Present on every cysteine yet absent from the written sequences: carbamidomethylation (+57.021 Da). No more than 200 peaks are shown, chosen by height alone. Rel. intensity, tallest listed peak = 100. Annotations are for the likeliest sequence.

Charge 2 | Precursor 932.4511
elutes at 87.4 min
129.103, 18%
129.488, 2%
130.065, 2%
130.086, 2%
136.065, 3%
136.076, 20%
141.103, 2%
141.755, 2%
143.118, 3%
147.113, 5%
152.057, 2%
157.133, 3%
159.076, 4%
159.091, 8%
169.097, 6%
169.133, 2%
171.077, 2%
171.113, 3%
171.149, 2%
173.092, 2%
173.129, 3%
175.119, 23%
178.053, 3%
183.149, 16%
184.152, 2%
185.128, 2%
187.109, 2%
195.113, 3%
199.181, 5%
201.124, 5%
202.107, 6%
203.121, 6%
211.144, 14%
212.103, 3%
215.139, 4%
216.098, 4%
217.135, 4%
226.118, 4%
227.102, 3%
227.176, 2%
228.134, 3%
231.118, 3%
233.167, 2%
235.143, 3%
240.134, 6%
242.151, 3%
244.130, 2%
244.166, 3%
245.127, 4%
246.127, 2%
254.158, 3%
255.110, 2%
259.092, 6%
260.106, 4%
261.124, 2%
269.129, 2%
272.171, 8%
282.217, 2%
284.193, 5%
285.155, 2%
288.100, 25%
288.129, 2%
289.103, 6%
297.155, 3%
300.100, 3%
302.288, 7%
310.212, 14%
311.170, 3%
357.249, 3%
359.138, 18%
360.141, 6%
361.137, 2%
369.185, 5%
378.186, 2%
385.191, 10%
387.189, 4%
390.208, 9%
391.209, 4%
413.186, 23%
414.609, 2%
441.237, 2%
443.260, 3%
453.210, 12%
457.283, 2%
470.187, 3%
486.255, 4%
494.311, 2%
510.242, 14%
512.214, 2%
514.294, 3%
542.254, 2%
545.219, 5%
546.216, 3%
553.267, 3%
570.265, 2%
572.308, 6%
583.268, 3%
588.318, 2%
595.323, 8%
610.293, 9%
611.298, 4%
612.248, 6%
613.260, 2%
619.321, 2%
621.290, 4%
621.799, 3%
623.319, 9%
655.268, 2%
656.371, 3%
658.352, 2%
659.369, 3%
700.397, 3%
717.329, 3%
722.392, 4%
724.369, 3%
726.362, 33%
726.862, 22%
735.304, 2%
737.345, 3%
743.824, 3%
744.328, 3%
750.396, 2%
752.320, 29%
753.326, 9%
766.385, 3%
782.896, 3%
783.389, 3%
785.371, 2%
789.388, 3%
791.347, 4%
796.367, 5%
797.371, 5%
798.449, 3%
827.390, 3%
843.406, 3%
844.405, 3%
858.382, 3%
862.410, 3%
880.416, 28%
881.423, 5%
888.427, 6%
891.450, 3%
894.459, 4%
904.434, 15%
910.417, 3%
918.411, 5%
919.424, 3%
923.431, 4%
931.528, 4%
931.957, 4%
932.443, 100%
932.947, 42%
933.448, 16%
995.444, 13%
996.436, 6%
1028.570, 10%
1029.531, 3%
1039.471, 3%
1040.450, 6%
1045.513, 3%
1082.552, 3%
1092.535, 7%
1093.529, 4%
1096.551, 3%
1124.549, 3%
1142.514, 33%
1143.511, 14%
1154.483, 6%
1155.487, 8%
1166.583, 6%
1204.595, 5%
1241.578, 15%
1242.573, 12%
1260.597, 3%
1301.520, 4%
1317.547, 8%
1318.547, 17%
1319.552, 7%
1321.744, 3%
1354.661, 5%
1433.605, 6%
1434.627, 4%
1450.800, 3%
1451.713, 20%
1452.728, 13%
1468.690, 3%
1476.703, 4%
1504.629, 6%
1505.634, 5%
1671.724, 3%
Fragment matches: 726.36 y12++, 1142.51 y9, 752.32 y6, 880.42 y7, 413.19 b4, 175.12 y1, 726.86 y12++ isotope, 1451.71 y12, 136.08 imm Y, 1241.58 y10, 510.24 b5, 310.21 internal PLV, 1143.51 y9 isotope, 1452.73 y12 isotope, 995.44 y8, 453.21 y3, 1242.57 y10 isotope, 385.19 a4, 753.33 y6 isotope, 623.32 b6, 595.32 a6, 572.31 internal PLVFD, 881.42 y7 isotope, 1354.66 y11, 722.39 b7, 621.29 y10++, 782.90 y13++, 300.10 b3, 862.41 y7-H2O, 735.30 y6-NH3, 457.28 internal PLVF, 655.27 y5
Matches:
#1 [Gln->pyro-Glu]-QGMLPLVFDKPSDYDR | 99%
Mods: cyclisation to pyroglutamate on the N-terminus; Mass error: +0.2 ppm; Explained intensity: 34%; Cleavages seen: 11 of 15; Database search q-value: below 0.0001; Source protein: Aconitate hydratase (ACO, D7FQN5); Position in protein: 707-722; Observed mass: 1862.888 Da; Stretches of unproven order: Q1-M3, S12-D13, Y14-D15

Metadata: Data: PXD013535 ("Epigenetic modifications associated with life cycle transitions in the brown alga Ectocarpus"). Organism: Ectocarpus siliculosus. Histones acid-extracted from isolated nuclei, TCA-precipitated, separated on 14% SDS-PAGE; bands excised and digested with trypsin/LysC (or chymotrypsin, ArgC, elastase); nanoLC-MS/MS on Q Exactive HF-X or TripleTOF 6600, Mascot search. Peptides were generated by digestion with trypsin. Acquisition details: instrument Q Exactive HF-X, fragmentation HCD.